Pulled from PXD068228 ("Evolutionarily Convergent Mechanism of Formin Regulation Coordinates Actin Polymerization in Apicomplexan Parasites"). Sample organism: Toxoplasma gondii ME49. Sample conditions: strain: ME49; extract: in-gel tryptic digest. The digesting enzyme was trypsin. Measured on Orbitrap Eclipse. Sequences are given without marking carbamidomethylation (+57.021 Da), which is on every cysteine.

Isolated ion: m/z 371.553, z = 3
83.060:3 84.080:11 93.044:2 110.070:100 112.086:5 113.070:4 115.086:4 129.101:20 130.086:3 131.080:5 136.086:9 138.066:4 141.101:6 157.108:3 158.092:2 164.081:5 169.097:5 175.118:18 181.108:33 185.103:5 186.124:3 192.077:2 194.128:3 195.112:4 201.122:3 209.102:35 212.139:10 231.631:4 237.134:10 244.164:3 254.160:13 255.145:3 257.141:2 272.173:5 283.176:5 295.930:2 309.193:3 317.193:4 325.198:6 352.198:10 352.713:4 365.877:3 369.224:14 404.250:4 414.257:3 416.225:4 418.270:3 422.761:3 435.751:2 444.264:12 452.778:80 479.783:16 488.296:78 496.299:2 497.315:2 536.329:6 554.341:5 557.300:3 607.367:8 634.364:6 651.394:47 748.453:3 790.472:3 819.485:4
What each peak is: 84.08 [immonium K-NH3], 110.07 [immonium H], 112.09 [immonium R-NH3], 141.10 [int(AP-CO)], 157.11 [y1-H2O], 158.09 [y1-NH3], 169.10 [int(AP)], 175.12 [y1], 181.11 [a2], 186.12 [int(GK)], 195.11 [int(PP)], 209.10 [b2], 231.63 [b4 2+], 254.16 [y2-H2O], 255.15 [y2-NH3], 272.17 [y2], 283.18 [int(PGK)], 325.20 [int(APR)], 352.20 [y3-NH3], 365.88 [precursor-NH3 3+], 369.22 [y3], 404.25 [y7 2+], 444.26 [y8-NH3 2+], 452.78 [y8 2+], 479.78 [y9-NH3 2+], 488.30 [y9 2+], 497.32 [y4], 536.33 [int(PRPGK)], 554.34 [y5], 634.36 [y6-NH3], 651.39 [y6], 790.47 [y7-NH3]
Call: HAPRPGKPPR [99%]
Calculated monoisotopic mass: 1111.6363 Da
Backbone bonds with an ion: 9 of 9
Source protein: TFIIS N-terminal domain-containing protein (TGME49_269710, S8EY76)
Location: 605-614
Taxon: Toxoplasma gondii
Neutral mass: 1111.637 Da